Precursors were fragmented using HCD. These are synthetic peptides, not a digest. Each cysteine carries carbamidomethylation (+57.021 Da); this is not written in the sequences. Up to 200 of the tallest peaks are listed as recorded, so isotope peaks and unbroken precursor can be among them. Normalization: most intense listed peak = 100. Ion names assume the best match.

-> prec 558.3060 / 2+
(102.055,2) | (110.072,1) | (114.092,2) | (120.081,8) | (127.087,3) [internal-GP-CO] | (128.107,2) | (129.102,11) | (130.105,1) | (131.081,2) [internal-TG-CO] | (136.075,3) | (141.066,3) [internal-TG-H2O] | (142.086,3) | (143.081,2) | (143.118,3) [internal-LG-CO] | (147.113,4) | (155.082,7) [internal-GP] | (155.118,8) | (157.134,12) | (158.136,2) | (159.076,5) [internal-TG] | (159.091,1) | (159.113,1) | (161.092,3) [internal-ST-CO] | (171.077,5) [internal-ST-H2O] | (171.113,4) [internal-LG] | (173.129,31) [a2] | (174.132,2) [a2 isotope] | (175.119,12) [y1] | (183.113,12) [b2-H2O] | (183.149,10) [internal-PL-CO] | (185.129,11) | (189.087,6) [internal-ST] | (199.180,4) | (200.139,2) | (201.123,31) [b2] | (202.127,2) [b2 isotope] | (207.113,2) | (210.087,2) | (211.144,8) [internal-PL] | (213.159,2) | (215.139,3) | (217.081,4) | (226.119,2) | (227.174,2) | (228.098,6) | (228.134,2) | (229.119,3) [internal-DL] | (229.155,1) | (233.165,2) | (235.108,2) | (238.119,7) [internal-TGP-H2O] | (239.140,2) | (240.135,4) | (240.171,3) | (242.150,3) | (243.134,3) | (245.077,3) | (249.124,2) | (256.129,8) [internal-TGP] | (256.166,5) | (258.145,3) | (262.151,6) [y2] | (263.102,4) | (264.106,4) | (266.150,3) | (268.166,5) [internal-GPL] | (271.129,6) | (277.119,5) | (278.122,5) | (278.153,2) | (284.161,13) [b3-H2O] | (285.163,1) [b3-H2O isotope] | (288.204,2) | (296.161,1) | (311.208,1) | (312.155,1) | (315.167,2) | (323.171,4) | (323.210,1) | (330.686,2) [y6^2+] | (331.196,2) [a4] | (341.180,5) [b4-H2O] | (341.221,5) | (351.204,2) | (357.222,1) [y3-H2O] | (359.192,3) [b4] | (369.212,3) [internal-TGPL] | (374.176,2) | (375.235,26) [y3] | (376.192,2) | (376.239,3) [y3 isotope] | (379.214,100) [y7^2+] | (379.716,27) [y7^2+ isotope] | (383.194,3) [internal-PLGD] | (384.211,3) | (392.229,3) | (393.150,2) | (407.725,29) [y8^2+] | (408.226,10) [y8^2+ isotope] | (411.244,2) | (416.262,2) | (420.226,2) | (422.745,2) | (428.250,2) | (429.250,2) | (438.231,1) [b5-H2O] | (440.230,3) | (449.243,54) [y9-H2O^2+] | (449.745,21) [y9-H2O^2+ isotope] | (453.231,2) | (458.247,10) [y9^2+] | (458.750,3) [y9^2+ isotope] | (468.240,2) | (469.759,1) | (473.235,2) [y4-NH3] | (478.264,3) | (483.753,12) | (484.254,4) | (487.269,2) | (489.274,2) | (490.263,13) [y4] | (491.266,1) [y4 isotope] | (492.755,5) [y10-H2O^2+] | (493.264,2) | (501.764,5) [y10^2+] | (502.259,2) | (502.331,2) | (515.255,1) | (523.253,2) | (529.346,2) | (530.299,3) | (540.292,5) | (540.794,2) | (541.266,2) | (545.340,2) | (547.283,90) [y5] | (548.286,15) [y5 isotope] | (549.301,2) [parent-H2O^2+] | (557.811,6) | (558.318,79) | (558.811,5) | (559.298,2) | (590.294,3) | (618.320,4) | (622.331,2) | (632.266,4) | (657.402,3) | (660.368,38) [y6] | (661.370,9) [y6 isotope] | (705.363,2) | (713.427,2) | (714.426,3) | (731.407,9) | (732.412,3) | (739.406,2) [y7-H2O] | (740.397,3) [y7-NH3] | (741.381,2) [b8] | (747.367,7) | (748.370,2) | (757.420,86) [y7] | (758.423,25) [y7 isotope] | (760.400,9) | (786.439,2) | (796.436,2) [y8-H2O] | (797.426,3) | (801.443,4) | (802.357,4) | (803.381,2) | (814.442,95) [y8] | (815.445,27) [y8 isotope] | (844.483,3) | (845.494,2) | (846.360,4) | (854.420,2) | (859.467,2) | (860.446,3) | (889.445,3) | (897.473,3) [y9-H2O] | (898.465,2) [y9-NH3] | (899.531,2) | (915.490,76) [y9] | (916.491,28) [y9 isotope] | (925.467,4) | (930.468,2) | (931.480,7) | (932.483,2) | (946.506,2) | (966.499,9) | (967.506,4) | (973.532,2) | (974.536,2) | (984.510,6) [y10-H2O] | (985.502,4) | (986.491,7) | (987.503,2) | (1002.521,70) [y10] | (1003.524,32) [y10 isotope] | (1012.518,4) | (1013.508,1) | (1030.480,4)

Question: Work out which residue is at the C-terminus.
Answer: R = arginine.

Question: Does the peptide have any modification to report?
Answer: Negative.

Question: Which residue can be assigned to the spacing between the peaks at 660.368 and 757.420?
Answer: A difference of 97.052 is observed; it matches proline (P), residue mass 97.053.

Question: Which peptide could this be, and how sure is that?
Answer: ISTGPLGDLSR - 99%

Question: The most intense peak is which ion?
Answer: The peak at m/z 379.214 belongs to y7^2+, i.e. the last 7 residues (PLGDLSR), charge 2+.

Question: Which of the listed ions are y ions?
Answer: y1, y2, y3, y4, y5, y6, y7, y8, y9 and y10.

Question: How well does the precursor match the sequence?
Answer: Against the calculated m/z of 558.3064, the error is -0.7 ppm.